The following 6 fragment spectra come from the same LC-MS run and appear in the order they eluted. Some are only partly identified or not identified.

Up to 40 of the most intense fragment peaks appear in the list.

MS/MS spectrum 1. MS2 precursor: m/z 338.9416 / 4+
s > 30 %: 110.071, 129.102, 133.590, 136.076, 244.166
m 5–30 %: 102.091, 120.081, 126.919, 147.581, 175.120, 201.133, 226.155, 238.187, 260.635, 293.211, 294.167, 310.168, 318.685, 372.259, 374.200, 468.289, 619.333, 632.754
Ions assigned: imm(H) = 110.07, y1-H2O = 129.10, imm(Y) = 136.08, y2-H2O = 226.16, y2 = 244.17, b4^2 = 260.64, b2 = 294.17, b5^2 = 310.17, y3 = 372.26, b6^2 = 374.20, b5 = 619.33
Possible peptides: {"RHPEVQAYKPK": "high"}
Error: +0.9 ppm
Backbone bonds with an ion: 6 of 10
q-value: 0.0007
Termini: one end was not made by the enzyme

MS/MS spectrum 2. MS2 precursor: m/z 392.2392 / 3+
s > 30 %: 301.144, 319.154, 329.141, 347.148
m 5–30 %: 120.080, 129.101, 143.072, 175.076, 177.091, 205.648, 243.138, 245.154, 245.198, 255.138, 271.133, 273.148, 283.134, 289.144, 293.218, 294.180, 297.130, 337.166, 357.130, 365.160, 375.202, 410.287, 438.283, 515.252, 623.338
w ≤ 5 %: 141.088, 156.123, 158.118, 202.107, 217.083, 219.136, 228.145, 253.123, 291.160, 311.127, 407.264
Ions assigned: imm(F) = 120.08, y1-H2O = 129.10, b2 = 228.15, y2 = 294.18, y3 = 407.26, a4 = 410.29, b4 = 438.28, y5 = 623.34
Possible peptides: {"ARPIITDLFK picked at isotope +1": "medium"}

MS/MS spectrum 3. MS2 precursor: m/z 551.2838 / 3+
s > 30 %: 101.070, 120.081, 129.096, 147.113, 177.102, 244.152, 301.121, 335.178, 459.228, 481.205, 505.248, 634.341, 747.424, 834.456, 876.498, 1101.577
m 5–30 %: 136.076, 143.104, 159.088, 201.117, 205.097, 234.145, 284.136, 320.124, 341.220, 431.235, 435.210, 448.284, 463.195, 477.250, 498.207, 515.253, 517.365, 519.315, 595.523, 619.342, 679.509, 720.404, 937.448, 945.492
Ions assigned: imm(Q) = 101.07, imm(F) = 120.08, y1 = 147.11, a2 = 177.10, b2 = 205.10, y2 = 234.15, b3 = 320.12, y5 = 519.32, y6 = 634.34, y7 = 747.42, y8 = 834.46, y9-NH3 = 945.49
Possible peptides: {"GFDQGLAQSLDAITSK picked at isotope +1": "high"}
Backbone bonds with an ion: 8 of 15
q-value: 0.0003

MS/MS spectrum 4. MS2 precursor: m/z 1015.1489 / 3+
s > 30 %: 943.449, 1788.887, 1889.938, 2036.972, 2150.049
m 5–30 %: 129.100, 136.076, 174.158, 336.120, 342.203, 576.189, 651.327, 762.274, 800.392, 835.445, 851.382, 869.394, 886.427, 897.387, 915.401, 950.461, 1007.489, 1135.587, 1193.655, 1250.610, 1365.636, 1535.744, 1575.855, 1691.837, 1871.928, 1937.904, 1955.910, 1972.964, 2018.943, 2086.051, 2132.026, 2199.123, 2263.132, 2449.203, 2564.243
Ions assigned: imm(Y) = 136.08, internal GYD = 336.12, b5-H2O = 576.19, y5 = 651.33, b6-H2O = 762.27, y7 = 835.45, y17-NH3^2 = 886.43, y8 = 950.46, y9 = 1007.49, y10 = 1135.59, y11 = 1250.61, y12 = 1365.64, y14 = 1535.74, y16 = 1691.84, y17 = 1788.89, y18-H2O = 1871.93, y18 = 1889.94, y19-CH4SO = 1972.96, y19 = 2036.97, y20-CH4SO = 2086.05, y20-H2O = 2132.03, y20 = 2150.05, y21 = 2263.13, y22 = 2449.20, y23 = 2564.24
Possible peptides: {"EEGYDWLIM(+15.99)TPGVGLDDKGDALGQQYR picked at isotope +1": "fairly high", "EEGYDWLIMTP(+15.99)GVGLDDKGDALGQQYR picked at isotope +1": "very low"}
Backbone bonds with an ion: 16 of 26
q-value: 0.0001

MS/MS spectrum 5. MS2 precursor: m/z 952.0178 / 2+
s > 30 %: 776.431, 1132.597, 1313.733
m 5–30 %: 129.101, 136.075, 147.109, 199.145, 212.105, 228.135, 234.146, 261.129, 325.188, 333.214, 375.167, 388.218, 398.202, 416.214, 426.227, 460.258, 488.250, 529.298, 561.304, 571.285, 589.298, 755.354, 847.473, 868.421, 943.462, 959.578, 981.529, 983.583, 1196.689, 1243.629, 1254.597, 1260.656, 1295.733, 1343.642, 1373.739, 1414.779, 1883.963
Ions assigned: y1-H2O = 129.10, a5 = 388.22, b5-H2O = 398.20, b5 = 416.21, b6 = 529.30, y7 = 776.43, y8 = 847.47, y11 = 1132.60, y12-NH3 = 1243.63, y12 = 1260.66, y13 = 1373.74
Possible peptides: {"SGTGLILQGDLAPATNVFK picked at isotope +1": "fairly high"}
Backbone bonds with an ion: 6 of 18
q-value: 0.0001
Likely co-fragmented peptide: YPNLTPEQLSEAIIVSK, 2+, precursor 951.51. Ions: y2 = 234.15, y3 = 333.21, b3 = 375.17, b4 = 488.25, b5 = 589.30, y9 = 959.58, y12 = 1313.73, b12 = 1343.64, y13 = 1414.78

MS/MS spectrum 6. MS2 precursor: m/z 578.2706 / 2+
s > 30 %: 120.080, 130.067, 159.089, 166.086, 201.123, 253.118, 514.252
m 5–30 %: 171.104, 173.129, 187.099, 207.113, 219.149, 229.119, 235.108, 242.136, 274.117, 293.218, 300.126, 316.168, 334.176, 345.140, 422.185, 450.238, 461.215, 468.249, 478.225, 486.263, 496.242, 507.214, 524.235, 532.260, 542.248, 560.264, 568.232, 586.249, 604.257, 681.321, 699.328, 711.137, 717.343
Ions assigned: imm(F) = 120.08, imm(W) = 159.09, y1 = 166.09, y2-H2O = 235.11, y2 = 253.12, internal WS = 274.12, internal SEQ = 345.14, b6-H2O = 586.25, b6 = 604.26, b7-H2O = 699.33, b7 = 717.34
Possible peptides: {"TGTSEQLWSF": "fairly high"}
Error: +1.9 ppm
Backbone bonds with an ion: 4 of 9
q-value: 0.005
Termini: one end was not made by the enzyme

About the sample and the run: Proteolysis: trypsin.